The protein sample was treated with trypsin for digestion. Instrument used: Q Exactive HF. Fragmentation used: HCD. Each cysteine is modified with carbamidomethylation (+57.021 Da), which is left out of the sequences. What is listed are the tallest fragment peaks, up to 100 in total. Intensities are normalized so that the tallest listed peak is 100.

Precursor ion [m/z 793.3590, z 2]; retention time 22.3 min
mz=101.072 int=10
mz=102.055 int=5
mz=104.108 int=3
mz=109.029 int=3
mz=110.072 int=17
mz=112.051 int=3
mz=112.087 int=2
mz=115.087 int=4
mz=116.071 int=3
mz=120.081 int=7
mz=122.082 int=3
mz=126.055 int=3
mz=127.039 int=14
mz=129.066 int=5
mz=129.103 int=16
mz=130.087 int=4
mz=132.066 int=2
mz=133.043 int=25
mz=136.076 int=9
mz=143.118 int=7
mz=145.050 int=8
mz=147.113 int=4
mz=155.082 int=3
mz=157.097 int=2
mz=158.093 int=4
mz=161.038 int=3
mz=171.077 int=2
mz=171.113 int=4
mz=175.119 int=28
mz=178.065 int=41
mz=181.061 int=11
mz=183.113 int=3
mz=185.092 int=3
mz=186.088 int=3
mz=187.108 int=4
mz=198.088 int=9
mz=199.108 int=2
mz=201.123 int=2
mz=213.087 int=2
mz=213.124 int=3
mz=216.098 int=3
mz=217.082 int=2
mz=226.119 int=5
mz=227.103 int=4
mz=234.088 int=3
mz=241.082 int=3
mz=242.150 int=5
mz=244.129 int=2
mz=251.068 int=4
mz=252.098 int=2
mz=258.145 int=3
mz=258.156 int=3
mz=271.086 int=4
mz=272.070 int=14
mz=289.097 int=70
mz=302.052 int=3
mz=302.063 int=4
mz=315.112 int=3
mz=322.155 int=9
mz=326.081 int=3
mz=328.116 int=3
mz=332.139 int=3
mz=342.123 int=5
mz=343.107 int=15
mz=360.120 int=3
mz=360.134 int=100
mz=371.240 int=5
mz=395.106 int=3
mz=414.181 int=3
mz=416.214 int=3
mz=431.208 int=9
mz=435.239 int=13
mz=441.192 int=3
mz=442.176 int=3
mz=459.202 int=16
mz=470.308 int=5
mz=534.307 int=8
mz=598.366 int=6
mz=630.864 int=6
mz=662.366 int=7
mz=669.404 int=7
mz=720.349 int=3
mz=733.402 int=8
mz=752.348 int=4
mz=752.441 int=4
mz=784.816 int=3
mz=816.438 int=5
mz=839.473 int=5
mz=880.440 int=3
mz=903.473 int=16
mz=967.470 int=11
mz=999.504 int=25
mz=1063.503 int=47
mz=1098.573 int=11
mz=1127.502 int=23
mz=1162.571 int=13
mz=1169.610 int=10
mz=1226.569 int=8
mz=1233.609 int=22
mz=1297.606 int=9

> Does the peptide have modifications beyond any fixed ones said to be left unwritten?
Yes, oxidation on M7 and oxidation on M12.

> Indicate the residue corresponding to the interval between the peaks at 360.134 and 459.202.
They sit 99.068 apart, and that matches valine (V) (residue mass 99.068).

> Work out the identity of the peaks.
101.072 imm Q; 112.087 imm R-NH3; 133.043 a1; 143.118 int(AV-CO); 158.093 y1-NH3; 171.113 int(AV); 175.119 y1; 258.156 y2-CH4SO; 271.086 b2-H2O; 272.070 b2-NH3; 289.097 b2; 322.155 y2; 332.139 a3; 342.123 b3-H2O; 343.107 b3-NH3; 360.134 b3; 371.240 y3-CH4SO; 395.106 int(CSM[Oxidation]); 431.208 a4; 435.239 y3; 441.192 b4-H2O; 442.176 b4-NH3; 459.202 b4; 470.308 y4-CH4SO; 534.307 y4; 598.366 y5-CH4SO; 662.366 y5; 669.404 y6-CH4SO; 733.402 y6; 816.438 y7-CH4SO; 880.440 y7; 903.473 y8-CH4SO; 967.470 y8; 1063.503 y9-CH4SO; 1127.502 y9; 1162.571 y10-CH4SO; 1226.569 y10; 1233.609 y11-CH4SO; 1297.606 y11

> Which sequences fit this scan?
1) CQAVCSM[Oxidation]AQVIM[Oxidation]R | almost certain

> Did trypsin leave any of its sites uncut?
No missed sites.

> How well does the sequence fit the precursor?
Theory gives m/z 793.3513; the error is then +9.7 ppm.

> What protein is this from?
Bifunctional inhibitor/plant lipid transfer protein/seed storage helical domain-containing protein (LOC123408530, M0VH55, Hordeum vulgare), residues 86 to 98 (other genes whose proteins hold it: 1).

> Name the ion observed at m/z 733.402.
Assignment for m/z 733.402: y6, i.e. the last 6 residues (AQVIMR), charge 1+.